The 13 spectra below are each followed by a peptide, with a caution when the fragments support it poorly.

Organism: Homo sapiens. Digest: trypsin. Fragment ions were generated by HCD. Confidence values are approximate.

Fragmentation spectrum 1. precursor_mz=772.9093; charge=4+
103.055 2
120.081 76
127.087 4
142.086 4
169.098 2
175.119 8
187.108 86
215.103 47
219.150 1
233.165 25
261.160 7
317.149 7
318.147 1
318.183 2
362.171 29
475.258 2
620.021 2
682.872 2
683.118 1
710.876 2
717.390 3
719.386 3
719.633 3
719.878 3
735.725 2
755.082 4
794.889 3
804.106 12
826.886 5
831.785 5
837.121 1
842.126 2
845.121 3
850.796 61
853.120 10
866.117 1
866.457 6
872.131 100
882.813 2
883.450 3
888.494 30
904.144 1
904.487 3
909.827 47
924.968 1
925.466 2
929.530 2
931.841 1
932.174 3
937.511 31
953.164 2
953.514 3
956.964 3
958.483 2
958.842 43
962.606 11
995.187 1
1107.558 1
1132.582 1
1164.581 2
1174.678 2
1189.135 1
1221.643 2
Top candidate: DVFLGM(+15.99)FLYEYARRHPDYSVVLLLR
Probability correct: 0.90
Other candidates: none
Elemental formula: C145H218N36O37S
Precursor error: +2.5 ppm
From protein: Albumin (ALB, P02768)
Fragment ions: F immonium = 120.081 | y1 = 175.119 | a2 = 187.108 | b2 = 215.103 | internal FL-CO = 233.165 | internal FL = 261.160 | internal LGM(+15.99) = 318.147 | internal FLG = 318.183 | b3 = 362.171 | b4 = 475.258 | y15^3 = 620.021 | y17^3 = 717.390 | y23^4 = 719.386 | y23^4 iso1 = 719.633 | y23^4 iso2 = 719.878 | y18^3 = 755.082 | y19^3 = 804.106 | y20^3 = 853.120 | y21^3 = 872.131 | y22^3 = 909.827 | y15^2 = 929.530 | y23^3 = 958.842 | y8 = 962.606 | y10 = 1174.678

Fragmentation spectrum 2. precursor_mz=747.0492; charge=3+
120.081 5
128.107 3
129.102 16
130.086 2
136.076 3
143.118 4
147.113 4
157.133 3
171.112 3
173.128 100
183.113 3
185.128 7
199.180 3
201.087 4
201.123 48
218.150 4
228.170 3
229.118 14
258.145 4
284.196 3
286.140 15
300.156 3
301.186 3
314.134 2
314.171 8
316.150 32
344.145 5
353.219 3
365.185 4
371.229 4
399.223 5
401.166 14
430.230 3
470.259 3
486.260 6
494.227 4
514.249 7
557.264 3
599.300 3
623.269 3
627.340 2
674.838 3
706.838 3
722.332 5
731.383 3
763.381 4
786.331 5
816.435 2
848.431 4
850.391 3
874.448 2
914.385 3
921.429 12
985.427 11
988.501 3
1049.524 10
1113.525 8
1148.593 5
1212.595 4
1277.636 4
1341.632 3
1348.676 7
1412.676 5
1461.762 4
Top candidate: SLDLDGIIAEVKAQYEEM(+15.99)AK
Probability correct: 0.99
Other candidates: none
Elemental formula: C97H159N23O35S
Precursor error: +7.5 ppm
From protein: Keratin, type II cytoskeletal 7 (KRT7, P08729)
Fragment ions: y1-H2O = 129.102 | y1-NH3 = 130.086 | Y immonium = 136.076 | internal GI-CO = 143.118 | y1 = 147.113 | internal IA-CO = 157.133 | internal GI = 171.112 | a2 = 173.128 | b2-H2O = 183.113 | internal IA = 185.128 | internal AE = 201.087 | b2 = 201.123 | y2 = 218.150 | internal VK = 228.170 | internal LD = 229.118 | internal GII = 284.196 | internal LDG = 286.140 | internal AEV = 300.156 | y3-CH4SO = 301.186 | internal IAE = 314.171 | b3 = 316.150 | internal DLD = 344.145 | y3 = 365.185 | internal LDGI = 399.223 | internal DLDG = 401.166 | y4-CH4SO = 430.230 | y4 = 494.227 | y9^2 = 557.264 | y5 = 623.269 | y12-CH4SO^2 = 674.838 | y12^2 = 706.838 | y6-CH4SO = 722.332 | y13-CH4SO^2 = 731.383 | y13^2 = 763.381 | y6 = 786.331 | y15-CH4SO^2 = 816.435 | y15^2 = 848.431 | y7-CH4SO = 850.391 | y7 = 914.385 | y8-CH4SO = 921.429 | y8 = 985.427 | y9-CH4SO = 1049.524 | y9 = 1113.525 | y10-CH4SO = 1148.593 | y10 = 1212.595 | y11-CH4SO = 1277.636 | y11 = 1341.632 | y12-CH4SO = 1348.676 | y12 = 1412.676 | y13-CH4SO = 1461.762

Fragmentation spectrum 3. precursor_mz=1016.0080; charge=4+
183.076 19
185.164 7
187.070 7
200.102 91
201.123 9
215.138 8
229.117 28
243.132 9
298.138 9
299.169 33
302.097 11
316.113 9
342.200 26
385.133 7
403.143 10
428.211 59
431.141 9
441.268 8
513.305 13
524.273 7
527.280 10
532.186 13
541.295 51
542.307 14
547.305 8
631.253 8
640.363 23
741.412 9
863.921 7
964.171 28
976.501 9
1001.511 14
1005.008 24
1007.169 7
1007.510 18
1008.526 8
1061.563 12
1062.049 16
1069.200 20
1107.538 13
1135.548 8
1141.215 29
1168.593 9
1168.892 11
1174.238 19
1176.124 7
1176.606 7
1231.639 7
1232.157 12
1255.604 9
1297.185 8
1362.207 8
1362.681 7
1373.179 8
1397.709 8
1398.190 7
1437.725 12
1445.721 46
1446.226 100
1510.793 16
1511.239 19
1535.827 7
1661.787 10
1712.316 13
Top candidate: AQVEIVTDGEEPAEMIQVLGPKPALKEGNPEEDLTADK
Probability correct: 0.90
Other candidates: none
Elemental formula: C175H286N44O64S
Precursor error: -4.2 ppm
From protein: Macrophage-capping protein (CAPG, P40121)
Fragment ions: b2-NH3 = 183.076 | internal GE = 187.070 | b2 = 200.102 | internal VT = 201.123 | internal LT = 215.138 | internal VE = 229.117 | internal EI = 243.132 | internal EPA = 298.138 | b3 = 299.169 | internal DGE = 302.097 | internal GEE = 316.113 | internal VEI = 342.200 | internal TDGE = 403.143 | b4 = 428.211 | internal DGEE = 431.141 | internal VEIV = 441.268 | b5-NH3 = 524.273 | b5 = 541.295 | y5 = 547.305 | b6 = 640.363 | b7 = 741.412 | y16^2 = 863.921 | y27^3 = 964.171 | y18^2 = 976.501 | y19^2 = 1005.008 | y28^3 = 1007.169 | y28^3 iso1 = 1007.510 | y20^2 = 1061.563 | y30^3 = 1069.200 | y31^3 = 1107.538 | y32^3 = 1141.215 | y33^3 = 1174.238 | y23^2 = 1231.639 | y24^2 = 1297.185 | y27^2 = 1445.721 | y27^2 iso1 = 1446.226

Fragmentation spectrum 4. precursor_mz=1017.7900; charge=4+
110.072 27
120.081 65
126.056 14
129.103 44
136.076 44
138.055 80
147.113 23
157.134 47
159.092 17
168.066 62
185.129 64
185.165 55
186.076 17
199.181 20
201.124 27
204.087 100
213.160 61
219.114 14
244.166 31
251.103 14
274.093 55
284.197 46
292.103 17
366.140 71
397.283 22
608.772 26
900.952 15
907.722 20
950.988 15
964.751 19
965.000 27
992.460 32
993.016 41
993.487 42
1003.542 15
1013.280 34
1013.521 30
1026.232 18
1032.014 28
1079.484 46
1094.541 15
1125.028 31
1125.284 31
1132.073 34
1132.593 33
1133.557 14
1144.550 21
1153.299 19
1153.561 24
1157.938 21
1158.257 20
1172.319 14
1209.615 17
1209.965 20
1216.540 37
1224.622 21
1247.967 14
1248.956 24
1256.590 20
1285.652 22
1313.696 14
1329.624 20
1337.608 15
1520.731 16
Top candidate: VLLDGVQNPRAEDLVGKSLYVSATVILHSGSDMVQAER isolated at M+1
Probability correct: 0.80
Other candidates: VLLDGVQN(+0.98)PRAEDLVGKSLYVSATVILHSGSDMVQAER, 0.05
From protein: Complement C3 (C3, P01024)
Fragment ions (best match): H immonium = 110.072 | Y immonium = 136.076 | a2 = 185.165 | b2 = 213.160 | y11^2 = 608.772 | y17^2 = 900.952 | p-NH3^4 = 1013.280 | y19^2 = 1032.014 | y10 = 1079.484 | y21^2 = 1132.073 | y34^3 = 1209.615 | y11 = 1216.540 | y23^2 = 1224.622 | y35^3 = 1247.967 | y36^3 = 1285.652 | y12 = 1329.624

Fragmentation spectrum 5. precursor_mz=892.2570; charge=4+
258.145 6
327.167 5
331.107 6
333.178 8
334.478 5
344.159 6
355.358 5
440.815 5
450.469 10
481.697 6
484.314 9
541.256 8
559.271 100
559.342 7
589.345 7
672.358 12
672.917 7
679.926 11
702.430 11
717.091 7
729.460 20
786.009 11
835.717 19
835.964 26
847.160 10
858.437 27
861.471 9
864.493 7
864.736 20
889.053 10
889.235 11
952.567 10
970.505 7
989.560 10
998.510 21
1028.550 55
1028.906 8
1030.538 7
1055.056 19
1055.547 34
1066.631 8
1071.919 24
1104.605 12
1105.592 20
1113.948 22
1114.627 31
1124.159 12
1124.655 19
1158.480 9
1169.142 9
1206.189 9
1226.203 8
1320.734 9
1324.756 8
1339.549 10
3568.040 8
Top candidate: ILKETEFKKIKVLGSGAFGTVYKGLWIPEGEK
Probability correct: 0.90
Other candidates: none
Elemental formula: C169H269N39O45
Precursor error: +0.8 ppm
From protein: Epidermal growth factor receptor (EGFR, P00533)
Fragment ions: y2-H2O = 258.145 | y3 = 333.178 | b4 = 484.314 | y5-H2O = 541.256 | y5 = 559.271 | b9^2 = 559.342 | y6 = 672.358 | b11^2 = 679.926 | b12^2 = 729.460 | b13^2 = 786.009 | y30^4 = 835.717 | y30^4 iso1 = 835.964 | y7 = 858.437 | b7 = 861.471 | b8 = 989.560 | y19^2 = 998.510 | y9 = 1028.550 | y20^2 = 1055.056 | y21^2 = 1104.605 | y30^3 = 1113.948 | b21^2 = 1124.159 | b21^2 iso1 = 1124.655

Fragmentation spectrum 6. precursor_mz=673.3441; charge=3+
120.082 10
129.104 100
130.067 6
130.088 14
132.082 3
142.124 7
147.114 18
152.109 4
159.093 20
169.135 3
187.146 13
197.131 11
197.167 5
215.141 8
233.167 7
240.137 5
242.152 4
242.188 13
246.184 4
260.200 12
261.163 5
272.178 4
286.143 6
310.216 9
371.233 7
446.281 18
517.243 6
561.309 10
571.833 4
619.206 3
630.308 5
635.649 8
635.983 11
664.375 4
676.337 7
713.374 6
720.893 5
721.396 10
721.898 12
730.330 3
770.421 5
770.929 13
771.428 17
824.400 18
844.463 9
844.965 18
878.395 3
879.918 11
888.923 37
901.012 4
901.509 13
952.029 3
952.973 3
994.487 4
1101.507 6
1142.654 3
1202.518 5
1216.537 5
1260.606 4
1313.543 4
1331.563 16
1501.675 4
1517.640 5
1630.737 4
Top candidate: IKEGSSRPVWSDDDWLK
Probability correct: 0.99
Other candidates: none
Elemental formula: C90H136N24O29
Precursor error: +9.9 ppm
From protein: Peptidyl-prolyl cis-trans isomerase E (PPIE, Q9UNP9)
Fragment ions: y1-H2O = 129.104 | y1-NH3 = 130.088 | y1 = 147.114 | W immonium = 159.093 | b2 = 242.188 | y2 = 260.200 | b3 = 371.233 | y3 = 446.281 | y4 = 561.309 | y16^3 = 635.649 | y16^3 iso1 = 635.983 | y5 = 676.337 | y14^2 = 824.400 | y7 = 878.395 | b15^2 = 879.918 | y15^2 = 888.923 | y16^2 = 952.973 | y10 = 1260.606

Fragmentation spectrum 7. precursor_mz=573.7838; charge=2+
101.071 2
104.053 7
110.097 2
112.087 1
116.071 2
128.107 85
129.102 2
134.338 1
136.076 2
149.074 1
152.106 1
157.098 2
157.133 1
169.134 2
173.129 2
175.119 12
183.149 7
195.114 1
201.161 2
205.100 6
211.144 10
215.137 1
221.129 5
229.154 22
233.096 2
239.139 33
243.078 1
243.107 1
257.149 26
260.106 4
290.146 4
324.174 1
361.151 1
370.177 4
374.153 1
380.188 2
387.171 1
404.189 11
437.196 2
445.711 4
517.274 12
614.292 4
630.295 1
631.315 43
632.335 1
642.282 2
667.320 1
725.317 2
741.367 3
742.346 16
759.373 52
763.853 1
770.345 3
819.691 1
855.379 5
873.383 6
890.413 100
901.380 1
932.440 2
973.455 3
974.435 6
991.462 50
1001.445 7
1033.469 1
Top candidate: (+42.01)-LTMQNLNDR
Probability correct: 0.50
Other candidates: (+42.01)-ITMQNLNDR, 0.50
Fragment ions (best match): Q immonium = 101.071 | M immonium = 104.053 | R-NH3 immonium = 112.087 | a1 = 128.107 | y1 = 175.119 | internal TM-CO = 205.100 | a2 = 229.154 | internal TM = 233.096 | b2-H2O = 239.139 | internal QN = 243.107 | b2 = 257.149 | internal MQ = 260.106 | y2 = 290.146 | internal TMQ = 361.151 | b3-H2O = 370.177 | y6^2 = 380.188 | y3 = 404.189 | y7-NH3^2 = 437.196 | y7^2 = 445.711 | y4 = 517.274 | y5-NH3 = 614.292 | b5 = 630.295 | y5 = 631.315 | y6-H2O = 741.367 | y6-NH3 = 742.346 | y6 = 759.373 | y7-NH3 = 873.383 | y7 = 890.413 | y8-H2O = 973.455 | y8-NH3 = 974.435 | y8 = 991.462

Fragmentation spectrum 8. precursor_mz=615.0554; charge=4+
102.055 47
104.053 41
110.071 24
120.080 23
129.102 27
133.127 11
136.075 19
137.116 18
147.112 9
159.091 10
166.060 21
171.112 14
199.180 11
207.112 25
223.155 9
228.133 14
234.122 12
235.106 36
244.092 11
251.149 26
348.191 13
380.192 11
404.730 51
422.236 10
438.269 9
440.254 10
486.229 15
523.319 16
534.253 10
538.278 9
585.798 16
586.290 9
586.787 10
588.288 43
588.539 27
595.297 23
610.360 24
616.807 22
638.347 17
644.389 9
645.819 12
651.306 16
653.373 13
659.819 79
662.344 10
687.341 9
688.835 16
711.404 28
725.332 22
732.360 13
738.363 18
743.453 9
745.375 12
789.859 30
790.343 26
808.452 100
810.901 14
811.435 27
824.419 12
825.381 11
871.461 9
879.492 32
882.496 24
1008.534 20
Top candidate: DRVDKSAVGFNEMEAPTTAYKK
Probability correct: 0.99
Other candidates: none
Elemental formula: C106H169N29O36S
Precursor error: -3.3 ppm
From protein: Hematopoietic lineage cell-specific protein (HCLS1, P14317)
Fragment ions: E immonium = 102.055 | M immonium = 104.053 | F immonium = 120.080 | y1-H2O = 129.102 | Y immonium = 136.075 | y1 = 147.112 | internal AV = 171.112 | internal AVG = 228.133 | b4-NH3^2 = 235.106 | internal NE = 244.092 | y7^2 = 404.730 | y3 = 438.269 | y8^2 = 440.254 | b4 = 486.229 | internal PTTAY = 534.253 | b10^2 = 538.278 | y16^3 = 586.290 | b11-NH3^2 = 586.787 | b11^2 = 595.297 | y5 = 610.360 | b12-NH3^2 = 651.306 | b12^2 = 659.819 | internal PTTAYK = 662.344 | y6 = 711.404 | b13^2 = 725.332 | b14^2 = 789.859 | y7 = 808.452 | b15^2 = 825.381 | b8 = 871.461 | y8 = 879.492 | y9 = 1008.534

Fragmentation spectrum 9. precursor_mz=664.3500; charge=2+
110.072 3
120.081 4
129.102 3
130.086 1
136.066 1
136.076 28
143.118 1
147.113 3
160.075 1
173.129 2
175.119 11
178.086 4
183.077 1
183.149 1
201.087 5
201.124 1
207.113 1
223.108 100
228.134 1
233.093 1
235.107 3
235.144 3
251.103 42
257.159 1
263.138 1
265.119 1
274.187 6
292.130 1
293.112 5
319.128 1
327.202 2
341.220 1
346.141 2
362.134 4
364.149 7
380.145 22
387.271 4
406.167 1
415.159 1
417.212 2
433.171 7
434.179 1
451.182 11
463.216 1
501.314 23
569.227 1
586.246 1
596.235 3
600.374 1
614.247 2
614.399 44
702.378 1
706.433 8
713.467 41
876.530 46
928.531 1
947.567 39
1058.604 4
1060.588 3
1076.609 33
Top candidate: SYEAYVLNIVR isolated at M+1
Probability correct: 0.90
Other candidates: none
Elemental formula: C61H95N15O18
From protein: Sodium/potassium-transporting ATPase subunit beta-1 (ATP1B1, P05026)
Fragment ions: Y immonium = 136.076 | y1 = 175.119 | internal EA-H2O = 183.077 | internal EA = 201.087 | internal AY-CO = 207.113 | a2 = 223.108 | internal LN = 228.134 | b2-H2O = 233.093 | internal AY = 235.107 | internal YV-CO = 235.144 | b2 = 251.103 | y2-NH3 = 257.159 | internal YV = 263.138 | internal YE-CO = 265.119 | y2 = 274.187 | internal YE = 293.112 | internal VLN = 327.202 | internal LNI = 341.220 | internal YEA-H2O = 346.141 | b3-H2O = 362.134 | internal YEA = 364.149 | b3 = 380.145 | y3 = 387.271 | b4-H2O = 433.171 | b4 = 451.182 | internal EAYV = 463.216 | y4 = 501.314 | b5-H2O = 596.235 | b5 = 614.247 | y5 = 614.399 | y6 = 713.467 | y7 = 876.530 | y8 = 947.567 | y9-H2O = 1058.604 | y9 = 1076.609

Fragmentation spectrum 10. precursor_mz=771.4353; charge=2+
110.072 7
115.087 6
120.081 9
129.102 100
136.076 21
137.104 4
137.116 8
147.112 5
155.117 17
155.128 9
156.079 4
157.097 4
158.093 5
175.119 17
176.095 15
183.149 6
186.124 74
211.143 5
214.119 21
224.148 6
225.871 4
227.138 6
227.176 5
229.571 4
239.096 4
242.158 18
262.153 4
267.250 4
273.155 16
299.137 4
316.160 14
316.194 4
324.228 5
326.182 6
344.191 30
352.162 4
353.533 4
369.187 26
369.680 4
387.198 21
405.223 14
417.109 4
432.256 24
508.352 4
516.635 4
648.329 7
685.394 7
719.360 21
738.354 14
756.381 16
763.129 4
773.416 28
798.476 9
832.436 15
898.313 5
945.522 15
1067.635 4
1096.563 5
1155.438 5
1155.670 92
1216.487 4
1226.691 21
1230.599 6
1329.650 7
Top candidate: (+43.01)-SGKAPILIATDVASR
Probability correct: 0.99
Other candidates: none
Elemental formula: C66H116N20O22
Precursor error: -0.8 ppm
From protein: Probable ATP-dependent RNA helicase DDX17 (DDX17, Q92841)
Fragment ions: y1-NH3 = 158.093 | y1 = 175.119 | y2 = 262.153 | b3-NH3 = 299.137 | b3 = 316.160 | internal PIL = 324.228 | b4-H2O = 369.187 | b4 = 387.198 | y4 = 432.256 | internal PILIA = 508.352 | y6 = 648.329 | y7 = 719.360 | y11 = 1155.670

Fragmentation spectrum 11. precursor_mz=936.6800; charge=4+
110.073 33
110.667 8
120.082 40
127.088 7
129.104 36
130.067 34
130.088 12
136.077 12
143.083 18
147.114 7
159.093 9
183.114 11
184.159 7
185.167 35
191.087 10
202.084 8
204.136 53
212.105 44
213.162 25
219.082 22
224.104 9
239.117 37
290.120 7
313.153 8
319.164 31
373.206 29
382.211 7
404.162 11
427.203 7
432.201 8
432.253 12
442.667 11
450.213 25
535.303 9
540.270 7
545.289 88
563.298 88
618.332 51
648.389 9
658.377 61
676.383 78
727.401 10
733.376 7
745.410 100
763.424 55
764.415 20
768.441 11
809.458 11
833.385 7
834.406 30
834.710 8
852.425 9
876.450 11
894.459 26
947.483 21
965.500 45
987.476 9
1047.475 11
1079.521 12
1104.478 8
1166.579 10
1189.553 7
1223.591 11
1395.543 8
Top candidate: HSAPGLLSMANSGPSTNGC(+57.02)QFFITC(+57.02)SKC(+57.02)DWLDGK
Probability correct: 0.90
Other candidates: none
Elemental formula: C159H243N45O52S4
Precursor error: +7.3 ppm
From protein: Peptidyl-prolyl cis-trans isomerase H (PPIH, O43447)
Fragment ions: H immonium = 110.073 | F immonium = 120.082 | y1-H2O = 129.104 | y1-NH3 = 130.088 | y1 = 147.114 | W immonium = 159.093 | internal SM-CO = 191.087 | internal NS = 202.084 | y2 = 204.136 | internal SM = 219.082 | internal SMA = 290.120 | internal SAPG = 313.153 | y3 = 319.164 | b8-H2O^2 = 373.206 | b8^2 = 382.211 | internal KC(+57.02)D = 404.162 | b5-H2O = 432.201 | y4 = 432.253 | b5 = 450.213 | a6 = 535.303 | b11^2 = 540.270 | b6-H2O = 545.289 | b6 = 563.298 | y5 = 618.332 | a7 = 648.389 | b7-H2O = 658.377 | b7 = 676.383 | b8-H2O = 745.410 | b8 = 763.424 | b9-H2O = 876.450 | b9 = 894.459 | b10-H2O = 947.483 | b10 = 965.500 | b12 = 1166.579 | b13 = 1223.591

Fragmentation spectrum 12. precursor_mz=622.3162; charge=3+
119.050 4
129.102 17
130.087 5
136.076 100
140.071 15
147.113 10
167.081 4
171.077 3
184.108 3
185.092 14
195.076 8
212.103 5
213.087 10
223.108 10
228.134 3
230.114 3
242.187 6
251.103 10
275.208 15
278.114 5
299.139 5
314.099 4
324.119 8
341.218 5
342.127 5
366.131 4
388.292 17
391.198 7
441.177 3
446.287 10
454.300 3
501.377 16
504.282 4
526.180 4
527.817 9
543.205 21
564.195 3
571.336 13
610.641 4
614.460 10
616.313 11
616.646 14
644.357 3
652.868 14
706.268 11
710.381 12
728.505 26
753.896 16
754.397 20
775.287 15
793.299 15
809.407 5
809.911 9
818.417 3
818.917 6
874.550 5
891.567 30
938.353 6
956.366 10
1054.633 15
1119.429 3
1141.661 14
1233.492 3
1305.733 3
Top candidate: QTESDYSYYNLILKK
Probability correct: 0.99
Other candidates: none
Elemental formula: C85H129N19O28
Precursor error: +0.7 ppm
From protein: UDP-glucose:glycoprotein glucosyltransferase 2 (UGGT2, Q9NYU1)
Fragment ions: y1-H2O = 129.102 | y1-NH3 = 130.087 | Y immonium = 136.076 | y1 = 147.113 | b2-H2O = 212.103 | b2-NH3 = 213.087 | internal YS-CO = 223.108 | internal NL = 228.134 | b2 = 230.114 | internal LK = 242.187 | internal YS = 251.103 | y2 = 275.208 | internal YN = 278.114 | internal NLI = 341.218 | b3-NH3 = 342.127 | internal SDY = 366.131 | y3 = 388.292 | internal YNL = 391.198 | internal YYN = 441.177 | y7^2 = 446.287 | internal NLIL = 454.300 | y4 = 501.377 | internal YNLI = 504.282 | y8^2 = 527.817 | b5-H2O = 543.205 | y9^2 = 571.336 | y5 = 614.460 | p-H2O^3 = 616.313 | p-NH3^3 = 616.646 | y10-NH3^2 = 644.357 | y10^2 = 652.868 | b6-H2O = 706.268 | y11^2 = 710.381 | y6 = 728.505 | y12^2 = 753.896 | y12^2 iso1 = 754.397 | b7-H2O = 793.299 | y13-H2O^2 = 809.407 | y13-NH3^2 = 809.911 | y13^2 = 818.417 | y13^2 iso1 = 818.917 | y7 = 891.567 | b8-H2O = 956.366 | y8 = 1054.633 | b9-H2O = 1119.429 | y9 = 1141.661

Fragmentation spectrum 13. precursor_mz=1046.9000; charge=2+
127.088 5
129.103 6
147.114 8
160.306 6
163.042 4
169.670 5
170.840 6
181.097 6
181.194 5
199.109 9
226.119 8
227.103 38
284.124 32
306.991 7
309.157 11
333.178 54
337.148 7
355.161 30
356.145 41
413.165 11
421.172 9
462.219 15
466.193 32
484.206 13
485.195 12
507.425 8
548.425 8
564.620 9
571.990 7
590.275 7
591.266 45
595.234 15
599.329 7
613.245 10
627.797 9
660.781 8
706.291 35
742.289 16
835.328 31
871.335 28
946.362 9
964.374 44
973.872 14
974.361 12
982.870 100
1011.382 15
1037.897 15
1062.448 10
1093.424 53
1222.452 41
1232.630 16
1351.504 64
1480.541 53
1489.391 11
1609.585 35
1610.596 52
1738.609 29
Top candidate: AGPEEEEEEEEEDEEGEK
Probability correct: 0.99
Other candidates: none
Elemental formula: C82H121N19O45
Precursor error: +4.3 ppm
From protein: GDNF-inducible zinc finger protein 1 (GZF1, Q9H116)
Fragment ions: y1-H2O = 129.103 | y1 = 147.114 | internal PE-CO = 199.109 | b3 = 226.119 | internal PE = 227.103 | internal GPE = 284.124 | y3 = 333.178 | b4-H2O = 337.148 | b4 = 355.161 | internal PEE = 356.145 | internal GPEE = 413.165 | y4 = 462.219 | b5-H2O = 466.193 | b5 = 484.206 | y5 = 591.266 | b6-H2O = 595.234 | b6 = 613.245 | y6 = 706.291 | b7 = 742.289 | y7 = 835.328 | b8 = 871.335 | y8-H2O = 946.362 | y8 = 964.374 | y16-H2O^2 = 973.872 | y16-NH3^2 = 974.361 | y16^2 = 982.870 | y17^2 = 1011.382 | p-H2O^2 = 1037.897 | y9 = 1093.424 | y10 = 1222.452 | y11 = 1351.504 | y12 = 1480.541 | y13 = 1609.585 | y13 iso1 = 1610.596 | y14 = 1738.609